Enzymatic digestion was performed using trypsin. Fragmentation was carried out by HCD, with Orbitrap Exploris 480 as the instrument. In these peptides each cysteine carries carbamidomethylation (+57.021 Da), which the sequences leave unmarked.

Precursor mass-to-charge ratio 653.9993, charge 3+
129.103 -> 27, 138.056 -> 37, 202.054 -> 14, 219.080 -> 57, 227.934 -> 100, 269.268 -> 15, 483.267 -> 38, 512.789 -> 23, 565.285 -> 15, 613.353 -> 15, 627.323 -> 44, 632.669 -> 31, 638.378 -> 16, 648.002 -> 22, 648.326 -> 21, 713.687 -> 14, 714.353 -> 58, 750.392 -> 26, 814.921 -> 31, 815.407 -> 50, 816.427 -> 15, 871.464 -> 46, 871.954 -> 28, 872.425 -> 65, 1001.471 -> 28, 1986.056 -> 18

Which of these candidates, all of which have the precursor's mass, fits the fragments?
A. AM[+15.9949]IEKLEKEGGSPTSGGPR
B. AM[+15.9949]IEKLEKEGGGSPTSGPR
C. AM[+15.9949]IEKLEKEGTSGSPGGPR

The answer is C.

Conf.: 99%
Peak labels: {"219.080": "b_2", "483.267": "y_5", "565.285": "y_12++", "627.323": "y_7", "632.669": "prec-CH4SO+++", "648.002": "prec-H2O+++", "648.326": "prec-NH3+++", "714.353": "y_8", "750.392": "y_15++", "814.921": "y_16++", "815.407": "y_9", "871.464": "y_17++", "872.425": "y_10", "1001.471": "y_11"}